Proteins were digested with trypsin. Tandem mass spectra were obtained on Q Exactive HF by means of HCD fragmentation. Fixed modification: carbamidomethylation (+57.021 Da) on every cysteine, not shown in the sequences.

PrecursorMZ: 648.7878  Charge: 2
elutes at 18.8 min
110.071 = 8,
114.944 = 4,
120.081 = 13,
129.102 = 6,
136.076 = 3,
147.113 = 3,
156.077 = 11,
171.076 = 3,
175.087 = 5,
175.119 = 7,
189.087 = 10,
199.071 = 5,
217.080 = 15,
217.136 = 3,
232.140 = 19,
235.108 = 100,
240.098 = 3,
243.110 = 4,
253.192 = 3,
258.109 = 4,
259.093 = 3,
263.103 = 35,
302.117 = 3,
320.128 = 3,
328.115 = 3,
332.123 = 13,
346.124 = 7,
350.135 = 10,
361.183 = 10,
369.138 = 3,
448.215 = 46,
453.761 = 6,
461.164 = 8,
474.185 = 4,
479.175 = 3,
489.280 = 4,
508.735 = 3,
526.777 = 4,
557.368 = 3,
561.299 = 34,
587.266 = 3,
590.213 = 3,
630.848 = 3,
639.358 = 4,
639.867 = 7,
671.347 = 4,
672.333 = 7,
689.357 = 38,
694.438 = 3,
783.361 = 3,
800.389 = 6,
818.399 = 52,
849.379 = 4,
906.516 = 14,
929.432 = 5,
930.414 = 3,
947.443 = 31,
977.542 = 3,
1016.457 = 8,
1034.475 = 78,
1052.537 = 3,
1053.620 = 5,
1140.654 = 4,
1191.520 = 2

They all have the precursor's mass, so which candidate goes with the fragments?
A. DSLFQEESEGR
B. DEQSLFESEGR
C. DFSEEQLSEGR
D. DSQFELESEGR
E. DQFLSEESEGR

Choice C, DFSEEQLSEGR. Per candidate, the matched b and y ions number 5 for A, 5 for B, 12 for C, 5 for D and 5 for E.

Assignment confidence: high, 99%
Fragment matches: 120.081 (immonium F) | 175.119 (y1) | 189.087 (SE-CO internal) | 199.071 (SE-H2O internal) | 217.080 (SE internal) | 232.140 (y2) | 235.108 (a2) | 240.098 (EQ-H2O internal) | 258.109 (EQ internal) | 259.093 (EE internal) | 263.103 (b2) | 328.115 (SEE-H2O internal) | 332.123 (b3-H2O) | 346.124 (SEE internal) | 350.135 (b3) | 361.183 (y3) | 448.215 (y4) | 461.164 (b4-H2O) | 474.185 (SEEQ internal) | 479.175 (b4) | 508.735 (y9-H2O++) | 561.299 (y5) | 590.213 (b5-H2O) | 671.347 (y6-H2O) | 672.333 (y6-NH3) | 689.357 (y6) | 800.389 (y7-H2O) | 818.399 (y7) | 929.432 (y8-H2O) | 930.414 (y8-NH3) | 947.443 (y8) | 1016.457 (y9-H2O) | 1034.475 (y9)